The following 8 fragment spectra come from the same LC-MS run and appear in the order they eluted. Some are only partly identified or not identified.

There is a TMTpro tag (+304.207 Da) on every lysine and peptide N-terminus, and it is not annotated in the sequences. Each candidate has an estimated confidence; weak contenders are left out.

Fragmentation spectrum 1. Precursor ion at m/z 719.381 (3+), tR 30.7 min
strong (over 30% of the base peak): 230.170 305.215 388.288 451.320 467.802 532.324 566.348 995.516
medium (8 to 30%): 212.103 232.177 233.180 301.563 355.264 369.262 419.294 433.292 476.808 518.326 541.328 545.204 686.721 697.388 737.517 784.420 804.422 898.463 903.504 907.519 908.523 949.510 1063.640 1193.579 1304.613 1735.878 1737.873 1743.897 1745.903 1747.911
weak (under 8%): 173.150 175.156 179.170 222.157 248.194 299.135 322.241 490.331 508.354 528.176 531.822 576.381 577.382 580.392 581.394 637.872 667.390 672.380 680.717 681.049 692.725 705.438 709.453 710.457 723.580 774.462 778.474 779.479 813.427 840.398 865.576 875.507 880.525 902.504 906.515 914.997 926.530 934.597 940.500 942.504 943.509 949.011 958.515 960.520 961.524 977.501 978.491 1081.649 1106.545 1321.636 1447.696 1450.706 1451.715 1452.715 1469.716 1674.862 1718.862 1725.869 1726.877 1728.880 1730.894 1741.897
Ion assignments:
212.10,int PN
299.14,int PNS
305.22,whole tag
369.26,b1^2+
433.29,b2^2+
451.32,y1
467.80,b3-98^2+
532.32,b4-98^2+
545.20,int PNSMD
566.35,y2
637.87,b6-98^2+
686.72,precursor-98^3+
697.39,y3
737.52,b1
784.42,y4
804.42,b9-98^2+
865.58,b2
898.46,y5
934.60,b3-98
977.50,y6-18
978.49,y6-17
995.52,y6
1063.64,b4-98
1106.55,y7-18
1193.58,y8-98
1321.64,y9-98
Call: KQS[+79.9663]EPNSMDK - almost certain, 99%
Modified residues: phosphorylation on S3; Molecular formula: C70[13C]21H154N17[15N]6O31PS; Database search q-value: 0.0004; Protein match: Sodium-driven chloride bicarbonate exchanger (Slc4a10, Q5DTL9); Position in protein: 245-254; Taxon: Mus musculus

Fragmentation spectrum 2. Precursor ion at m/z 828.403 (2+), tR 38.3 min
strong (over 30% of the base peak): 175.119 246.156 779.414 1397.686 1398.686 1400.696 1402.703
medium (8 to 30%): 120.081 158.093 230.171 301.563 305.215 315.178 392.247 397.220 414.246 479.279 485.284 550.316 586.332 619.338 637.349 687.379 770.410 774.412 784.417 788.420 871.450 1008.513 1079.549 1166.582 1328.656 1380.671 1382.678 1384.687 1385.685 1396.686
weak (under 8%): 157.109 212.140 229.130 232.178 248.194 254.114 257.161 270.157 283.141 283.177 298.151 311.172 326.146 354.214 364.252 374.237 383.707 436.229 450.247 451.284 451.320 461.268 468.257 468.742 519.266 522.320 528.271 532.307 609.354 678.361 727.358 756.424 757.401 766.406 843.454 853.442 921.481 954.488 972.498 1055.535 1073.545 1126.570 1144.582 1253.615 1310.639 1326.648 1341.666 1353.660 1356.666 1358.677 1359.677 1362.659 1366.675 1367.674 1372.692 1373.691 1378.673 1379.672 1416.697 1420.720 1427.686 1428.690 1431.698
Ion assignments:
120.08,immonium F
157.11,y1-18
158.09,y1-17
175.12,y1
229.13,y2-17
246.16,y2
305.22,whole tag
315.18,y3-98
364.25,a1
392.25,b1
414.25,y4-98
451.28,a2
461.27,b2-18
479.28,b2
485.28,y5-98
522.32,a3
532.31,b3-18
550.32,b3
586.33,y6-98
609.35,a4
619.34,b4-18
637.35,b4
687.38,y7-98
756.42,a5
766.41,b5-18
774.41,y8-98
779.41,precursor-98^2+
784.42,b5
843.45,a6
853.44,b6-18
871.45,b6
921.48,y9-98
954.49,b7-18
972.50,b7
1008.51,y10-98
1055.54,b8-18
1073.55,b8
1079.55,y11-98
1126.57,b9-18
1144.58,b9
1166.58,y12-98
Call: SSASFSTTAVS[+79.9663]AR - almost certain, 99%
Modified residues: phosphorylation on S11; Molecular formula: C60[13C]7H112N17[15N]2O27P; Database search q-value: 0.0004; Protein match: Syntaxin-binding protein 1 (Stxbp1, O08599); Position in protein: 506-518; Taxon: Mus musculus

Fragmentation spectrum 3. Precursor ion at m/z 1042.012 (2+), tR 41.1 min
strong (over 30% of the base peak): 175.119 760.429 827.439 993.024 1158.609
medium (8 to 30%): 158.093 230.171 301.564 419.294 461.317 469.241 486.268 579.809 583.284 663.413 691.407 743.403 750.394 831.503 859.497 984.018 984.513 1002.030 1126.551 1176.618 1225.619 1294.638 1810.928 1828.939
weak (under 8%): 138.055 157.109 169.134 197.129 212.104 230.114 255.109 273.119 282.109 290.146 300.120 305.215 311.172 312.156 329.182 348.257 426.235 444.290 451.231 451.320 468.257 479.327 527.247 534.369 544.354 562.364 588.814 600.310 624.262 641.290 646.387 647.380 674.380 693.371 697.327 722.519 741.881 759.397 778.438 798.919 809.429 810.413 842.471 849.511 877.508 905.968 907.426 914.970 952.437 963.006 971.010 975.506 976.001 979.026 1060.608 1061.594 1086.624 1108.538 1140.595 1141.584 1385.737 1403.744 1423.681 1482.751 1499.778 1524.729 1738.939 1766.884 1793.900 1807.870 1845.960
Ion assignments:
157.11,y1-18
158.09,y1-17
169.13,int VP-28
175.12,y1
197.13,int VP
212.10,int NP
273.12,y2-17
282.11,int PSD-18
290.15,y2
300.12,int PSD
305.22,whole tag
311.17,int NPV
312.16,int PVD
461.32,b1
468.26,y4-18
469.24,y4-17
486.27,y4
527.25,int PSDIN
534.37,a2
544.35,b2-18
562.36,b2
579.81,b8-98^2+
583.28,y5-17
600.31,y5
641.29,int PSDINN
663.41,a3
674.38,b3-17
691.41,b3
693.37,b10-98^2+
697.33,y6-17
750.39,b11-98^2+
760.43,b4-98
798.92,b12-98^2+
809.43,y7-18
810.41,y7-17
827.44,y7
859.50,b5-98
905.97,b14-98^2+
993.02,precursor-98^2+
1108.54,y10-18
1126.55,y10
1158.61,b8-98
1225.62,y11
1294.64,y12-98
1385.74,b10-98
1423.68,y13-98
1499.78,b11-98
1524.73,y14-98
1810.93,b14-98
Call: RTES[+79.9663]VPSDINNPVDR - highly likely, 90% or RTESVPS[+79.9663]DINNPVDR - less likely, 10%
Too few site-determining ions to place the modification firmly.
Modified residues: phosphorylation on S4; Molecular formula: C77[13C]7H141N24[15N]2O33P; Protein match: Kinase suppressor of Ras 1 (Ksr1, Q61097); Position in protein: 389-403; Taxon: Mus musculus

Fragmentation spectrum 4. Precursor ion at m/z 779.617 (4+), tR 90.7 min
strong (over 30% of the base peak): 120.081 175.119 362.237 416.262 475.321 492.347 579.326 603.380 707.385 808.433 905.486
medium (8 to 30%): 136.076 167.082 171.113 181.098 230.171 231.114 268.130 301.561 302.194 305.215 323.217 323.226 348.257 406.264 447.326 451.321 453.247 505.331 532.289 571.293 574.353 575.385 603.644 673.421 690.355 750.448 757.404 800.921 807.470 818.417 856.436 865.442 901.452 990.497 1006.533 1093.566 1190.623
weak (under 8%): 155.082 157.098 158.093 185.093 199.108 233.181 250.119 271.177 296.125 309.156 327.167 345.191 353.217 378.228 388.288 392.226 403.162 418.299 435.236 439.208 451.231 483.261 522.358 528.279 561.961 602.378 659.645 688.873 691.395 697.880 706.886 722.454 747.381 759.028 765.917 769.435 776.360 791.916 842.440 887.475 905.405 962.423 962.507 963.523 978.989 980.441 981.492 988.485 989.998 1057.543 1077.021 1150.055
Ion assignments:
120.08,immonium F
136.08,immonium Y
157.10,int PS-28
158.09,y1-17
167.08,int PS-18
171.11,int TP-28
175.12,y1
181.10,int TP-18
185.09,int PS
199.11,int TP
271.18,y2-17
305.22,whole tag
309.16,int PTQ-18
327.17,int PTQ
362.24,b1
416.26,y4
447.33,a2
453.25,y8^2+
475.32,b2
575.39,a3
579.33,y5
603.38,b3
690.36,y6-17
697.88,b10-98^2+
707.39,y6
722.45,a4
750.45,b4
807.47,b5
808.43,y7
887.48,y8-18
905.49,y8
963.52,b7-98
978.99,y17-98^2+
1006.53,y9
1093.57,y10
1190.62,y11
Call: GLQFGS[+79.9663]SFQRHS[+79.9663]EPSTPTQYGALR - about even, 50% or GLQFGSS[+79.9663]FQRHS[+79.9663]EPSTPTQYGALR - about even, 45%
Too few site-determining ions to place the modification firmly.
Protein match: Disks large-associated protein 2 (Dlgap2, Q8BJ42); Position in protein: 800-823; Taxon: Mus musculus

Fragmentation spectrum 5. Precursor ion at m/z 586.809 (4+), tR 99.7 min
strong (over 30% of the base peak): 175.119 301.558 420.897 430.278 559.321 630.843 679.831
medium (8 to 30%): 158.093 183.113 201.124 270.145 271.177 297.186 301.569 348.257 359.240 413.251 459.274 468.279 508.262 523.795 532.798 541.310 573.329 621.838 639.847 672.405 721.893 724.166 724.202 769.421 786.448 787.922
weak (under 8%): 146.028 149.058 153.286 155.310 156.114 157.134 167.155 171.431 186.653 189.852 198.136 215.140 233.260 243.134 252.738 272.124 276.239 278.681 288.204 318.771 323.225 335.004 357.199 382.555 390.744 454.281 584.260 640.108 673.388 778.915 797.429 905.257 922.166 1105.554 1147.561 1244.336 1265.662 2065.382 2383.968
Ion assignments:
158.09,y1-17
175.12,y1
183.11,int IS-18
201.12,int IS
215.14,int LE-28
243.13,int LE
271.18,y2-17
272.12,int EAA
288.20,y2
359.24,y3
390.74,b4-98^2+
413.25,y4-17
430.28,y4
459.27,b5-98^2+
508.26,b5^2+
523.80,b6-98^2+
541.31,y5-18
559.32,y5
573.33,b7-98^2+
630.84,b8-98^2+
672.41,y6
679.83,b8^2+
769.42,y7-17
786.45,y7
787.92,b11-98^2+
Call: HRS[+79.9663]IHEVDISNLEAALR - almost certain, 99%
Modified residues: phosphorylation on S3; Molecular formula: C91[13C]7H164N29[15N]2O33P; Protein match: Pleckstrin homology domain-containing family A member 6 (Plekha6, Q7TQG1); Position in protein: 990-1006; Taxon: Mus musculus

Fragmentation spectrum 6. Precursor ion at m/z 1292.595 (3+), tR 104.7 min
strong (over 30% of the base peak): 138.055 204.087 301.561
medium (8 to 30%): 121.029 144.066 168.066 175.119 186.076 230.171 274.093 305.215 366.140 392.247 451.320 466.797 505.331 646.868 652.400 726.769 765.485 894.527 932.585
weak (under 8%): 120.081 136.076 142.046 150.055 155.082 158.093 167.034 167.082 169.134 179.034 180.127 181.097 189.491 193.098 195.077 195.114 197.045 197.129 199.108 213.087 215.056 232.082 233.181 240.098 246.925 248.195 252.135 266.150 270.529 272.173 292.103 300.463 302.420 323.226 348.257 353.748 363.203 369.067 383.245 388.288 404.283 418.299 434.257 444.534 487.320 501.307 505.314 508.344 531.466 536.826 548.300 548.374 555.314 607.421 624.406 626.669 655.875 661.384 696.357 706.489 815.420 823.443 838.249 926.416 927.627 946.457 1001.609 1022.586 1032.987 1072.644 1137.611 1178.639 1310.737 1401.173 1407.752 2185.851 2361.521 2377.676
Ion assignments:
120.08,immonium F
136.08,immonium Y
158.09,y1-17
175.12,y1
305.22,whole tag
353.75,y3^2+
392.25,b1
466.80,y5^2+
487.32,b2-18
501.31,y6-98^2+
505.33,b2
536.83,y7-98^2+
607.42,y2
624.41,a3
646.87,y9-98^2+
652.40,b3
706.49,y3
765.49,b4
894.53,b5
932.59,y5
1001.61,y6-98
1022.59,b6
1072.64,y7-98
1178.64,b8-98
1407.75,y10-98
Call: SLFLEQSS[+79.9663]AGQYTNSDEEDGYAS[+79.9663]PEVKR - less likely, 30% or SLFLEQSSAGQYTNS[+79.9663]DEEDGYAS[+79.9663]PEVKR - less likely, 25% or SLFLEQSSAGQY[+79.9663]TNSDEEDGYAS[+79.9663]PEVKR - less likely, 25% or SLFLEQSSAGQYT[+79.9663]NSDEEDGYAS[+79.9663]PEVKR - less likely, 10%
Too few site-determining ions to place the modification firmly.
Protein match: RIMS-binding protein 2 (Rimbp2, Q80U40); Position in protein: 706-733; Taxon: Mus musculus

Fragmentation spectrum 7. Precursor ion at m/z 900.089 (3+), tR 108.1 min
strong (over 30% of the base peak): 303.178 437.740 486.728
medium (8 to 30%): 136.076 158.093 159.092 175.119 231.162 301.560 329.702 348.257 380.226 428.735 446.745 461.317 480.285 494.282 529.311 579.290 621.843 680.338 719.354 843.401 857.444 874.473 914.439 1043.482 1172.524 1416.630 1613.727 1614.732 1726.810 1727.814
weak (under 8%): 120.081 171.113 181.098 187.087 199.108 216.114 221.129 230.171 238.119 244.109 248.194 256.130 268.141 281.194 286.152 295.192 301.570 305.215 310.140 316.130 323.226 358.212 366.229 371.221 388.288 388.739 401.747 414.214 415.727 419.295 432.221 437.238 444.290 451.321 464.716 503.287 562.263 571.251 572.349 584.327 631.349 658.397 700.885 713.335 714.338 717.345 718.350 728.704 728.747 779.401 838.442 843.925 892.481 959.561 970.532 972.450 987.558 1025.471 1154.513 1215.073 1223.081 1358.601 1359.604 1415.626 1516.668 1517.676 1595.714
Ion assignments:
120.08,immonium F
136.08,immonium Y
158.09,y1-17
159.09,immonium W
171.11,int PT-28
175.12,y1
181.10,int PT-18
199.11,int PT
216.11,int GW-28
231.16,b1^2+
238.12,int PTG-18
244.11,int GW
256.13,int PTG
286.15,y3-17
295.19,b2^2+
303.18,y3
305.22,whole tag
316.13,int WE
329.70,b3-98^2+
380.23,b4-98^2+
414.21,y4-18
432.22,y4
437.74,b5-98^2+
461.32,b1
486.73,b5^2+
494.28,b6-98^2+
562.26,y5-17
571.25,int PTGWE
572.35,b2-17
579.29,y5
621.84,b9-98^2+
658.40,b3-98
680.34,y6
779.40,b11-98^2+
843.40,y7
843.93,b12-98^2+
874.47,b5-98
914.44,y8
972.45,b5
987.56,b6-98
1025.47,y9-18
1043.48,y9
1154.51,y10-18
1172.52,y10
1358.60,y11
1359.60,y11 M+1
1415.63,y12
1416.63,y12 M+1
1516.67,y13
1517.68,y13 M+1
1595.71,y14-18
1613.73,y14
1614.73,y14 M+1
1726.81,y15
1727.81,y15 M+1
Call: RQS[+79.9663]TDLPTGWEEAYTFEGAR - almost certain, 98%
Modified residues: phosphorylation on S3; Molecular formula: C109[13C]7H174N29[15N]2O41P; Protein match: Pleckstrin homology domain containing, family A member 5 (Plekha5, E9Q6H8); Position in protein: 54-73; Taxon: Mus musculus

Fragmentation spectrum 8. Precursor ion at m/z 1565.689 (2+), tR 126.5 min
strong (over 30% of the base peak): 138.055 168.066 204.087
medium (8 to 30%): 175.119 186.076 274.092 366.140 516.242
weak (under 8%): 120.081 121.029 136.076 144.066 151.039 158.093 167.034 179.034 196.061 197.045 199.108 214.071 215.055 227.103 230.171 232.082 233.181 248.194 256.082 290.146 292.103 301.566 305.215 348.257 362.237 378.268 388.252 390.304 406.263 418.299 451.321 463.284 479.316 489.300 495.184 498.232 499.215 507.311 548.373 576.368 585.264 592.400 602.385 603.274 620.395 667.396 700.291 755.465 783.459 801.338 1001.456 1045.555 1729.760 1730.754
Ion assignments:
120.08,immonium F
136.08,immonium Y
158.09,y1-17
175.12,y1
290.15,y2
305.22,whole tag
378.27,a1
406.26,b1
479.32,a2
489.30,b2-18
498.23,y4-18
499.22,y4-17
507.31,b2
516.24,y4
585.26,y5-98
592.40,a3
602.39,b3-18
620.40,b3
700.29,y6-98
755.47,a4
783.46,b4
1001.46,y9-98
1045.56,b6
1729.76,y15-98
1730.75,y15-98 M+1
Call: TTLYFDEEPELEMESLTDS[+79.9663]PEDR - highly likely, 85% or TTLYFDEEPELEMES[+79.9663]LTDSPEDR - less likely, 5% or TTLYFDEEPELEMESLT[+79.9663]DSPEDR - less likely, 5%
Too few site-determining ions to place the modification firmly.
Modified residues: phosphorylation on S19; Molecular formula: C125[13C]7H202N27[15N]2O54PS; Protein match: Protein piccolo (Pclo, Q9QYX7); Position in protein: 1624-1646; Taxon: Mus musculus

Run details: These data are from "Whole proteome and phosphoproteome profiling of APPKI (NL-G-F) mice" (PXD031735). Species of origin: Mus musculus. The sample: material: brain. The protein sample was treated with trypsin for digestion. Run on Q Exactive HF, fragmented with HCD.